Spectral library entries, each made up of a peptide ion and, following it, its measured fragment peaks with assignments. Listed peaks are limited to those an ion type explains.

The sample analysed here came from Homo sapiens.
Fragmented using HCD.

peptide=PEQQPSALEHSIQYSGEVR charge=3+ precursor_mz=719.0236
110.072  20 immonium H
158.094  9 y1-NH3
175.121  13 y1
199.109  32 a2
227.104  42 b2
257.126  12 QQ internal
274.189  28 y2
355.163  35 b3
455.228  7 a4
483.223  34 b4
498.261  9 PSALE internal
547.290  17 y5
559.269  11 b10++
579.292  7 y10-H2O++
588.300  23 y10++
593.782  10 b11-H2O++
602.783  11 b11++
635.321  9 PSALEH internal
709.361  7 y12++
710.353  27 y6
713.351  17 prec-NH3+++
744.877  6 y13++
788.402  9 y14++
821.381  7 y7-NH3
827.915  11 y15-H2O++
828.420  12 y15-NH3++
836.924  100 y15++
838.412  41 y7
851.422  6 b8
891.958  13 y16-H2O++
892.445  30 y16-NH3++
951.488  19 y8
955.977  6 y17-H2O++
956.473  26 y17-NH3++
964.984  10 y17++
980.472  6 b9
1029.503  8 y18++
1038.538  40 y9
1175.595  24 y10
1304.644  9 y11
Assignment confidence: high, 99%

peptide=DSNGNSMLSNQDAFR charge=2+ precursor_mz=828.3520
172.072  4 NG internal
175.071  4 a2
175.119  15 y1
202.082  4 SN internal
203.067  4 b2
259.103  3 SNG internal
286.115  4 NGN internal
299.099  3 b3-H2O
317.110  3 b3
322.188  11 y2
356.120  7 b4-H2O
373.149  3 SNGN internal
374.131  11 b4
393.225  19 y3
470.166  3 b5-H2O
471.147  8 b5-NH3
488.174  4 b5
508.253  14 y4
557.195  6 b6-H2O
558.180  9 b6-NH3
575.206  8 b6
619.283  3 y5-NH3
636.311  12 y5
688.238  4 b7-H2O
689.223  6 b7-NH3
733.331  3 y6-NH3
750.353  27 y6
819.355  6 prec-H2O++
819.847  3 prec-NH3++
820.362  7 y7-NH3
837.386  100 y7
933.450  6 y8-NH3
950.471  76 y8
1064.488  3 y9-NH3
1081.513  39 y9
1168.544  39 y10
1265.569  4 y11-NH3
1282.590  11 y11
1322.576  4 y12-NH3
1339.611  12 y12
Assignment confidence: high, 99%

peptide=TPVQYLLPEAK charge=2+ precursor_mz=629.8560
101.071  5 immonium Q
102.055  4 immonium E
129.102  30 y1-H2O
130.086  11 y1-NH3
136.075  26 immonium Y
147.112  29 y1
169.133  30 PV-CO internal
171.112  45 a2
197.128  25 PV internal
199.107  32 b2
200.139  5 y2-H2O
201.122  5 y2-NH3
218.149  41 y2
227.102  15 PE internal
228.133  5 VQ internal
249.158  11 YL-CO internal
277.153  11 YL internal
280.164  11 b3-H2O
298.140  7 PEA internal
298.175  18 b3
325.187  22 PVQ internal
391.197  4 VQY internal
405.213  9 QYL internal
426.234  19 b4
444.244  100 y4
472.261  14 y8-H2O++
488.247  10 PVQY internal
557.331  26 y5
570.811  4 y10-NH3++
579.328  25 y10++
589.293  10 b5
620.848  5 prec-H2O++
670.413  24 y6
702.382  16 b6
815.458  17 b7
833.474  51 y7
943.531  4 y8-H2O
944.510  19 y8-NH3
961.534  44 y8
1060.597  20 y9
Assignment confidence: high, 99%

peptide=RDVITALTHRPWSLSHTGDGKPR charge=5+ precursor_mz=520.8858
110.073  31 immonium H
201.125  11 SL internal
229.150  13 y4++
272.137  22 b2
272.174  25 y2
284.169  17 b5-H2O++
293.173  12 b5++
319.687  16 b6-H2O++
343.212  12 a3
365.698  18 y7++
371.207  94 b3
434.229  19 y8++
456.297  19 a4
457.293  45 y4
477.744  9 y9++
484.292  80 b4
517.286  24 prec-H2O^5
517.484  39 prec-NH3^5
517.685  36 prec-NH3^5 iso1
517.884  18 prec-NH3^5 iso2
567.334  26 b5-H2O
572.316  16 y5
577.638  43 y15+++
585.341  40 b5
611.321  100 y16+++
628.384  16 a6
629.340  47 y6
649.015  54 y17+++
656.378  88 b6
672.695  48 y18+++
706.378  50 y19+++
715.378  10 b19+++
730.390  46 y7
769.463  14 b7
Assignment confidence: high, 99%

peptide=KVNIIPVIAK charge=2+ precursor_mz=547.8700
129.103  100 y1-H2O
130.087  17 y1-NH3
147.113  21 y1
200.140  19 y2-H2O
201.125  3 y2-NH3
211.146  7 b2-NH3
218.151  26 y2
228.172  5 b2
310.214  20 IPV internal
327.204  18 VNI internal
331.238  5 y3
341.220  7 NII internal
381.252  15 PVIA internal
455.305  5 b4
527.358  63 y5
540.390  5 a5
551.355  5 b5-NH3
568.385  19 b5
640.445  18 y6
764.507  21 b7
867.567  22 y8
877.579  6 b8
966.632  6 y9
Assignment confidence: high, 99%

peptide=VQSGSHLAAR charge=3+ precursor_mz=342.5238
110.072  18 immonium H
145.062  3 SG internal
158.094  3 y1-NH3
175.120  19 y1
211.109  14 b2-NH3
225.099  4 SH internal
228.136  14 b2
229.132  3 y2-NH3
246.157  14 y2
284.173  47 y5++
317.195  66 y3
318.684  3 y6-H2O++
327.688  15 y6++
356.201  22 y7++
369.155  10 SGSH internal
390.714  14 y8-H2O++
399.717  97 y8++
430.280  75 y4
454.741  29 y9-H2O++
455.235  100 y9-NH3++
463.746  3 y9++
567.342  22 y5
654.371  7 y6
711.394  17 y7
798.430  7 y8
Assignment confidence: high, 99%